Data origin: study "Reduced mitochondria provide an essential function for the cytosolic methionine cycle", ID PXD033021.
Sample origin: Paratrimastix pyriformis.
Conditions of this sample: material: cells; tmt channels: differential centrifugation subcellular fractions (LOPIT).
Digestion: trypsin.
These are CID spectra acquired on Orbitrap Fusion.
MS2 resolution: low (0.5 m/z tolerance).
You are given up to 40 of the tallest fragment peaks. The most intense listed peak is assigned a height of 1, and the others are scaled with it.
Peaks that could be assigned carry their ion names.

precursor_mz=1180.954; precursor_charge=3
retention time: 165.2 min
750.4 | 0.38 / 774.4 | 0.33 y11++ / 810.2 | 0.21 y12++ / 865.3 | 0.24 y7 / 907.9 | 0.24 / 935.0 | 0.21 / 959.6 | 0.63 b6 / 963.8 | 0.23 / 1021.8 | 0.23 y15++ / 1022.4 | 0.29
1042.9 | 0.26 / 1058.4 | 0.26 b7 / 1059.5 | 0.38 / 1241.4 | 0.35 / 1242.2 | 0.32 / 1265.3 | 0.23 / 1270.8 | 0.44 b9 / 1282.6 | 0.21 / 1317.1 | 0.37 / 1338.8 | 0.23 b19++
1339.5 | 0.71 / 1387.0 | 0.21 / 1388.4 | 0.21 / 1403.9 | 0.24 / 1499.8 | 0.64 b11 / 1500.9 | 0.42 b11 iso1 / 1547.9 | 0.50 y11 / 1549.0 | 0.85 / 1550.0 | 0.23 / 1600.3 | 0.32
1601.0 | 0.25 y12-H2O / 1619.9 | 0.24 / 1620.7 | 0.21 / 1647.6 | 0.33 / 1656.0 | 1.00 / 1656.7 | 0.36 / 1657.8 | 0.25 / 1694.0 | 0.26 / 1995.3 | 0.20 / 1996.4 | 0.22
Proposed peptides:
1. (+229.16)-LAQC(+57.02)QEVLVNDYFLAPLK(+229.16)DEFLEN(+0.98)GR: 70%
Observed mass: 3539.840 Da